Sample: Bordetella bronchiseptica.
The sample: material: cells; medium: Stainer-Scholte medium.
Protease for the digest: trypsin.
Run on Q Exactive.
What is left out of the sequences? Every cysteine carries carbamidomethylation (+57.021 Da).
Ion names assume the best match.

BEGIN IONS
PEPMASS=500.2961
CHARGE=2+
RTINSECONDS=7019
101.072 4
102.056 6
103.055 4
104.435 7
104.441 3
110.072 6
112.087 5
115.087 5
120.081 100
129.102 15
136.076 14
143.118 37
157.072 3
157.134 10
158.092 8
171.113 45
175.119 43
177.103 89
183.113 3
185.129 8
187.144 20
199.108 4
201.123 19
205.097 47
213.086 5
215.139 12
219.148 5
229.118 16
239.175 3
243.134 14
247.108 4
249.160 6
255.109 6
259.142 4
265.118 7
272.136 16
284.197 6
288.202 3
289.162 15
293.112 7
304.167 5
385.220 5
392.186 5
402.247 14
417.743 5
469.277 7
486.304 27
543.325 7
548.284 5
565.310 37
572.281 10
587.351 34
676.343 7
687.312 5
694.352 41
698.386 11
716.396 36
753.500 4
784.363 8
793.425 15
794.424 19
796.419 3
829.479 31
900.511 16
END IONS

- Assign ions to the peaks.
  102.056 is immonium E, 112.087 is immonium R-NH3, 143.118 is a2, 158.092 is y1-NH3, 171.113 is b2, 175.119 is y1, 284.197 is b3, 288.202 is y2, 469.277 is y4-NH3, 486.304 is y4, 587.351 is y5, 698.386 is y6-H2O, 716.396 is y6, 829.479 is y7, 900.511 is y8

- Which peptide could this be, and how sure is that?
  #1 VALETPTLR [99%]
Further peaks fit a co-eluting peptide: GFVEYINR, 2+, precursor 499.26. Ions: 205.097 is b2, 289.162 is y2, 304.167 is b3, 402.247 is y3, 565.310 is y4, 694.352 is y5, 793.425 is y6